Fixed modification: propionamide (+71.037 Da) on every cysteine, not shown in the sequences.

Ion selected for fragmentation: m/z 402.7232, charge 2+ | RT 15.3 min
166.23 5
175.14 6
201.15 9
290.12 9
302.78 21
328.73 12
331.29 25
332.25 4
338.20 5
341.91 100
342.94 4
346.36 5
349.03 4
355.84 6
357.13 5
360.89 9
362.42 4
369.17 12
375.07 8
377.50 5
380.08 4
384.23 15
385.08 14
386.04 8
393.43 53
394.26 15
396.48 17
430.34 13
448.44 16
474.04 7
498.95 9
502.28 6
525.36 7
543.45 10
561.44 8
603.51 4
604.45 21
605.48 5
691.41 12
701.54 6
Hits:
1. LSCVGVR (confident, 98%)
PTMs: only the fixed ones | Theoretical neutral mass: 803.4324 Da | Bonds covered: 5 of 6 | Taxon: Eubacterium maltosivorans | Observed mass: 803.432 Da | Order not shown by the fragments: G5-V6
What each peak is:
175.14: y1
331.29: y3
430.34: y4
604.45: y5
302.78: y5^2
691.41: y6
346.36: y6^2
201.15: b2
375.07: b3
357.13: b3-H2O
393.43: p-H2O^2
605.48: y5+i

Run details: Species: Eubacterium maltosivorans. Recorded for this sample: material: cells; time: late exponential phase. Digestion was done with trypsin. Instrument and fragmentation method: LTQ Orbitrap, CID. Fragments were measured at unit resolution, so match them within 0.5 m/z.